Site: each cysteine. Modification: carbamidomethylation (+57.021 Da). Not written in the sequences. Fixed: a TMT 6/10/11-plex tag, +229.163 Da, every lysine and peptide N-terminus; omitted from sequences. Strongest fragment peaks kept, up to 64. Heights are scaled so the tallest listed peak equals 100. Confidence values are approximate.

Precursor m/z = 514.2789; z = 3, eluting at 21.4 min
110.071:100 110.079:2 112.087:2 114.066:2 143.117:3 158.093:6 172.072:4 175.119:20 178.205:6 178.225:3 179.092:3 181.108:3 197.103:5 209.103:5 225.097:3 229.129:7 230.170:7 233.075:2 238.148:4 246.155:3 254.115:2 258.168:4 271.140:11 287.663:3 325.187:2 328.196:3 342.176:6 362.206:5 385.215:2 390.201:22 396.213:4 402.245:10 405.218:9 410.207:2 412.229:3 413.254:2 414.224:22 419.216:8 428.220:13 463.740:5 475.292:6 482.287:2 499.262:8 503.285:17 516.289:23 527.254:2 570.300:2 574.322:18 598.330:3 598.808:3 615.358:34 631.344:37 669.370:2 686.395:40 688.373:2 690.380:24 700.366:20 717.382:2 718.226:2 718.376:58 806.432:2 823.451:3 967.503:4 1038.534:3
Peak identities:
y1: 175.119
y2: 246.155
y4: 402.245
y5: 516.289
y6: 615.358
y7: 686.395
y8: 823.451
y8(2+): 412.229
y10: 967.503
y11: 1038.534
b1: 390.201
b2: 503.285
b3: 574.322
b4: 631.344
b5: 718.376
b6(2+): 428.220
b7(2+): 463.740
b9(2+): 570.300
b10(2+): 598.808
y1-17: 158.093
y2-17: 229.129
y3-17: 328.196
y4-17: 385.215
y5-17: 499.262
y6-17: 598.330
y7-17: 669.370
y8-17: 806.432
b5-18: 700.366
b6-18(2+): 419.216
a1: 362.206
a2: 475.292
a5: 690.380
internal-NG: 172.072
internal-HA-28: 181.108
internal-SH-28: 197.103
internal-HA: 209.103
internal-SH: 225.097
internal-VNG: 271.140
internal-AVNG: 342.176
imm. H: 110.071
imm. R-17: 112.087
cleaved tag: 230.170
Assignment: CIAGSHAVNGVAR (near certain)
Mass error: +0.4 ppm
Share of listed intensity explained: 87%
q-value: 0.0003
Specificity: one end was not made by the enzyme
Order taken from the database: none

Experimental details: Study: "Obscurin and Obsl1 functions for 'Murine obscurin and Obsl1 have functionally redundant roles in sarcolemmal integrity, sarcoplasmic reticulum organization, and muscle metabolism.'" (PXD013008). The sample was taken from Mus musculus. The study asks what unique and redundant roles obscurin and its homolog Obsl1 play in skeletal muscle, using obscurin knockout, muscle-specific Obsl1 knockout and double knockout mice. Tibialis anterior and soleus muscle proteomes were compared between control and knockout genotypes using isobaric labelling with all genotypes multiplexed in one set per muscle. Recorded for this sample: run type: fraction series; material: soleus muscle. The digestion used trypsin. The fragmentation method was HCD, and the measurements were made on LTQ Orbitrap Elite.